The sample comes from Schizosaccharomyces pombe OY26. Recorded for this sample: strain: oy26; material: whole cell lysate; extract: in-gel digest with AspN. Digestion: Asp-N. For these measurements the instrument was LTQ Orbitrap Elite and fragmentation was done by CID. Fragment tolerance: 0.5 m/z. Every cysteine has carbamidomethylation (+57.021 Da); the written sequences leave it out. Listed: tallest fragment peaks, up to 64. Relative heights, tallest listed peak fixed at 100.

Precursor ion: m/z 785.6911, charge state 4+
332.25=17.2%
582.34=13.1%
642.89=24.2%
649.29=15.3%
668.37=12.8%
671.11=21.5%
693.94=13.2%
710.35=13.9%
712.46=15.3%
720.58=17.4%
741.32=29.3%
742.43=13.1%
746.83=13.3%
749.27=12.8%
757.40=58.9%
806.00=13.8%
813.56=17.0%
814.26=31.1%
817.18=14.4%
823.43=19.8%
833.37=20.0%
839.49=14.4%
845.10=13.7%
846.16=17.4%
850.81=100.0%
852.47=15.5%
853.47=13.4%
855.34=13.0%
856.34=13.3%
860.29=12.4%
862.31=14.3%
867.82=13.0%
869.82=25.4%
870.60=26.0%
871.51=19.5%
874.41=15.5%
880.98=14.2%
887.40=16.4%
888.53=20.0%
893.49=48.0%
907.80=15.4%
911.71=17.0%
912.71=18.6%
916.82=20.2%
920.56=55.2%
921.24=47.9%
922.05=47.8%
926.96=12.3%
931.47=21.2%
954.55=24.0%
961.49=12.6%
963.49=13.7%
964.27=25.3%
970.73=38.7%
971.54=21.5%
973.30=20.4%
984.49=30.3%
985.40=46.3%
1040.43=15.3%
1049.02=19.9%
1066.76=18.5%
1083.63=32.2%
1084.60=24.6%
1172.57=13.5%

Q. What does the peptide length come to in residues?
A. A total of 28 residues.

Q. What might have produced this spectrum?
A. {"DSFLKPENLQKTLITNTILTKRPINANG": "firm"}

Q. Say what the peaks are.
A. {"y7": 741.32, "y7 isotope": 742.43, "y14++": 757.40, "y15++": 813.56, "y23+++": 850.81, "y8-NH3 or b22+++": 852.47, "y24+++": 893.49, "y17++": 920.56, "b8": 931.47, "y9": 970.73, "y9 isotope": 971.54, "y18++ or b26+++": 984.49, "y19++": 1049.02, "y10": 1083.63, "y10 isotope": 1084.60, "b10": 1172.57}

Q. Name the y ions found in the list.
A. y7, y9, y10, y14, y15, y17, y19, y23 and y24.

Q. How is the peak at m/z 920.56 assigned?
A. At m/z 920.56: y17++, corresponding to the last 17 residues (TLITNTILTKRPINANG), charge 2+.

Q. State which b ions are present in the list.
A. b8 and b10.